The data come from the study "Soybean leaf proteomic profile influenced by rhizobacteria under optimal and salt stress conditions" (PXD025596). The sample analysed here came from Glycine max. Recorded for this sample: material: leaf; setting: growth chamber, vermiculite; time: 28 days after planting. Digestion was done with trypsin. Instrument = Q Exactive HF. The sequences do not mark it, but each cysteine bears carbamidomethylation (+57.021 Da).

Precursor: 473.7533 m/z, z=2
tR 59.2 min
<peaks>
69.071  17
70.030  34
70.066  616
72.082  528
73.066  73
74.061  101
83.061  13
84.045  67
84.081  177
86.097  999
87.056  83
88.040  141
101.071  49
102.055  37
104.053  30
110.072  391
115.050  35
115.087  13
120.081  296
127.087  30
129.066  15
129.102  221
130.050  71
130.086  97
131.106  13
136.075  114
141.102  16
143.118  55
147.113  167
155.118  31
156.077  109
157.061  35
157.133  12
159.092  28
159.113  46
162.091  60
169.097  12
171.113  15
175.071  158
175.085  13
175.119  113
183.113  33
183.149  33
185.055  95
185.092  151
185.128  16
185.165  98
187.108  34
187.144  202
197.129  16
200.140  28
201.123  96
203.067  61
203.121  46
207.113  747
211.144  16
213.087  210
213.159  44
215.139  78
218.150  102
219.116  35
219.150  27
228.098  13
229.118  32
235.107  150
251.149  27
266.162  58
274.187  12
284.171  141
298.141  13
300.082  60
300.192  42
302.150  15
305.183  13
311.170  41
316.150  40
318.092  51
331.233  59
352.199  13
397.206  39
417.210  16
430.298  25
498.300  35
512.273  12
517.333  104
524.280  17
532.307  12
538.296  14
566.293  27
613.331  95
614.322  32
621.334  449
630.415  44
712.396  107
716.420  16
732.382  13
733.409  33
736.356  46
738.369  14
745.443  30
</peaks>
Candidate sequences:
* IPDPSYVR: 80%
* SFVDTLHK: 5%
* anything else: 15%
The evidence is split between these peptides.
Observed mass: 945.492 Da
Explained peaks (best match): 70.066 -> imm P | 72.082 -> imm V | 86.097 -> imm L/I | 88.040 -> imm D | 136.075 -> imm Y | 175.119 -> y(1) | 183.149 -> a(2) | 211.144 -> b(2) | 274.187 -> y(2) | 311.170 -> y(5)^2 | 417.210 -> y(7)^2 | 524.280 -> y(4) | 621.334 -> y(5) | 736.356 -> y(6)